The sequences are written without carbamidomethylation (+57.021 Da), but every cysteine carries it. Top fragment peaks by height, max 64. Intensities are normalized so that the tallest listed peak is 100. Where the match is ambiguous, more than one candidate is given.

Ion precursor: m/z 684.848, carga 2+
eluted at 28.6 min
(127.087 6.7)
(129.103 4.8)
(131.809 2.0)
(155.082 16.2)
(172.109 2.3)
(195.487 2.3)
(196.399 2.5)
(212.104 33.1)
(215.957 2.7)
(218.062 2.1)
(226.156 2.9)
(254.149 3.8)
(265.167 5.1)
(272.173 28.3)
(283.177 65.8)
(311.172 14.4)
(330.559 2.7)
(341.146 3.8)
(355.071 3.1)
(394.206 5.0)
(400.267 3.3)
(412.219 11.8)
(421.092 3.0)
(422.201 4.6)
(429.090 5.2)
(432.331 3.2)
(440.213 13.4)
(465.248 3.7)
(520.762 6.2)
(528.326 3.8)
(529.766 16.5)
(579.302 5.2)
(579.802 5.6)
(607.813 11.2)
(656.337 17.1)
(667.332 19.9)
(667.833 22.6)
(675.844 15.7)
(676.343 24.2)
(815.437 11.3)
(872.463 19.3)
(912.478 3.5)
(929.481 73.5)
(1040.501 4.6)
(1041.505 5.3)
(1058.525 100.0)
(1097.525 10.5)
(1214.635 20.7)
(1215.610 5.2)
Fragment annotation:
a(2)	127.087
b(2)	155.082
b(3)	212.104
KP internal	226.156
PGV internal	254.149
y(2)	272.173
a(4)	283.177
b(4)	311.172
y(3)	400.267
a(5)	412.219
b(5)-H2O	422.201
b(5)	440.213
y(9) 2+	465.248
y(10)-H2O 2+	520.762
y(4)	528.326
y(10) 2+	529.766
y(11) 2+	579.302
y(11) 2+ isotope	579.802
y(12) 2+	607.813
y(13) 2+	656.337
precursor-H2O 2+	675.844
precursor-H2O 2+ isotope	676.343
y(7)	815.437
y(8)	872.463
y(9)	929.481
y(10)-NH3	1041.505
y(10)	1058.525
b(12)	1097.525
Proposed sequence: GPGVEGGEGTQKPR
Chance of being right: 99%
Modifications: none
Theoretical neutral mass: 1367.6793 Da
Organism: Homo sapiens
Observed mass: 1367.681 Da
Order not shown by the fragments: E8-T10, P13-R14

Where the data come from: The sample analysed here came from Homo sapiens. Fragmentation was carried out by HCD.